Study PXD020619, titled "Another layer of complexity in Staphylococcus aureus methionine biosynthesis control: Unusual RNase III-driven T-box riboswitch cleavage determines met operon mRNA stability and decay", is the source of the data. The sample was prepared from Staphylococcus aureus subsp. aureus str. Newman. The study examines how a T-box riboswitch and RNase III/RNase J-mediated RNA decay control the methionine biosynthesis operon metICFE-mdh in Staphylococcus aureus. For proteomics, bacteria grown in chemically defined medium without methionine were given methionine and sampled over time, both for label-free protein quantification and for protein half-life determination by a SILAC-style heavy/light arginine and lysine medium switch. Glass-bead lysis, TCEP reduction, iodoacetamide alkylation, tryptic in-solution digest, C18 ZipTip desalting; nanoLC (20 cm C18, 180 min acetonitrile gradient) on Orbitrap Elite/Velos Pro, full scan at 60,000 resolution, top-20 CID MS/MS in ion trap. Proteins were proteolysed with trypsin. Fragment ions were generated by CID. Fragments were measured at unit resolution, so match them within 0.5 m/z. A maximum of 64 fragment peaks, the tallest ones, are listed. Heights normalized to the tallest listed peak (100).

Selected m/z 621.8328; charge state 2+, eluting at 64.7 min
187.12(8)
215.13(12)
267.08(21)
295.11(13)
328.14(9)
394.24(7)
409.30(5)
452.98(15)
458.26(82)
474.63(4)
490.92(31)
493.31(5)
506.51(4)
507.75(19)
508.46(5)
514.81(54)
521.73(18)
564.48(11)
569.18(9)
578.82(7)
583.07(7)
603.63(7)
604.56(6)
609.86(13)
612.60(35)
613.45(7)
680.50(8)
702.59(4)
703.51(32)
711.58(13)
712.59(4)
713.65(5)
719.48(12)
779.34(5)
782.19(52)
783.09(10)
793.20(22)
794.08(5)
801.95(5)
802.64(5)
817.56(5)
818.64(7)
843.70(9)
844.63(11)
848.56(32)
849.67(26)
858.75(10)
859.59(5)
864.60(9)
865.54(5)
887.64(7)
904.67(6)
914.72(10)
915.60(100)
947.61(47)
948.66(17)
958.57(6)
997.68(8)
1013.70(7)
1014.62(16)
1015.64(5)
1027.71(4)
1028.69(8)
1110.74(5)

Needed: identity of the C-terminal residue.
Lysine, symbol K.

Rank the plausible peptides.
DVLPDPIHNSK[Label:13C(6)15N(2)]
Certainty: firm, 99%

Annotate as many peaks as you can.
187.12	a2
215.13	b2
328.14	b3
458.26	y8++
493.31	y4
514.81	y9++
564.48	y10++
612.60	parent-H2O++
703.51	y6
818.64	y7
887.64	b8
915.60	y8
1028.69	y9
1110.74	y10-NH3

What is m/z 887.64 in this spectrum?
The ion observed at m/z 887.64 is b8. It represents the first 8 residues (DVLPDPIH), charge 1+.

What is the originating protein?
Small ribosomal subunit protein uS7 (rpsG, A6QEJ8), residues 11 to 21.